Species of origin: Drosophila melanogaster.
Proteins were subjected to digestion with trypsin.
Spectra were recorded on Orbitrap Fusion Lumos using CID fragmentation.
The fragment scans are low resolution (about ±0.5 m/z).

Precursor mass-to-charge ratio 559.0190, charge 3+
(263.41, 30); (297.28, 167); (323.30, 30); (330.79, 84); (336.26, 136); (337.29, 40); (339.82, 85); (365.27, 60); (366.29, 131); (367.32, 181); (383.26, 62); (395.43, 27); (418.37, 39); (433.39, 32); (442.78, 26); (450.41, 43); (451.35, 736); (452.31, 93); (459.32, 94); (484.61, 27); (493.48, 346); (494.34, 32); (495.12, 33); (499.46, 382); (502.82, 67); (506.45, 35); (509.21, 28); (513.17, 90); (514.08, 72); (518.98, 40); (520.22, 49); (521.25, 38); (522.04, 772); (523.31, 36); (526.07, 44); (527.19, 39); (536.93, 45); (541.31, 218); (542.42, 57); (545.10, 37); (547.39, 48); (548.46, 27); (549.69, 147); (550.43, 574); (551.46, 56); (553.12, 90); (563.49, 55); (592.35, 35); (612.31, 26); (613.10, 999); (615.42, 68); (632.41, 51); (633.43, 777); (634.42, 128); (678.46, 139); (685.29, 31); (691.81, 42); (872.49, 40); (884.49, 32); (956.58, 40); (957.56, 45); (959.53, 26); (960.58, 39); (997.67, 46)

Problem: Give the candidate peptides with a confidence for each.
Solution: (+304.21)-QSLPPGLQVK(+304.21) [very strong]

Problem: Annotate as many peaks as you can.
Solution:
mz,ion
451.35,y1
550.43,y2
678.46,y3
339.82,y3++
522.04,y7++
520.22,b2
633.43,b3
884.49,b6
997.67,b7
499.46,b7++
613.10,b9++
615.42,b3-H2O
553.12,p-H2O+++
452.31,y1 iso1
551.46,y2 iso1
634.42,b3 iso1